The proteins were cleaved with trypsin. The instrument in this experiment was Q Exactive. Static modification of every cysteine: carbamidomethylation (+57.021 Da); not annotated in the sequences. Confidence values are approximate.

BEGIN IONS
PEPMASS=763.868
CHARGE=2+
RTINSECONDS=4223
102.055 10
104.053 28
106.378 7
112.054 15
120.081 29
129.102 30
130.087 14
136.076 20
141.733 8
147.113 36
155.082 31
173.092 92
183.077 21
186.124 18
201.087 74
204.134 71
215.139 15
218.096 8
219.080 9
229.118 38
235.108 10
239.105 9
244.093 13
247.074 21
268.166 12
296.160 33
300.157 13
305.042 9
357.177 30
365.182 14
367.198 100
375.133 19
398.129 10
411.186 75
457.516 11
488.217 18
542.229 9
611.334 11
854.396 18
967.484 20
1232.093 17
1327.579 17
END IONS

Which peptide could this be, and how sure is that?
1. EALDMLENMIYGK (almost certain, 99%)

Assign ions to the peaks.
- 102.055: a(1)
- 104.053: imm M
- 129.102: y(1)-H2O
- 130.087: y(1)-NH3
- 136.076: imm Y
- 147.113: y(1)
- 173.092: a(2)
- 183.077: b(2)-H2O
- 186.124: y(2)-H2O
- 201.087: b(2)
- 204.134: y(2)
- 219.080: int(DM-CO)
- 229.118: int(LD)
- 244.093: int(EN)
- 247.074: int(DM)
- 296.160: b(3)-H2O
- 300.157: int(ALD)
- 357.177: int(LEN)
- 367.198: y(3)
- 375.133: int(ENM)
- 411.186: b(4)-H2O
- 488.217: int(MLEN)
- 542.229: b(5)-H2O
- 967.484: y(8)

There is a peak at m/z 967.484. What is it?
m/z 967.484 represents y(8), namely the last 8 residues (LENMIYGK), charge 1+.

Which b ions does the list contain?
b2.

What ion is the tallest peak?
m/z: 367.198 | Ion: y(3) | Description: the last 3 residues (YGK), charge 1+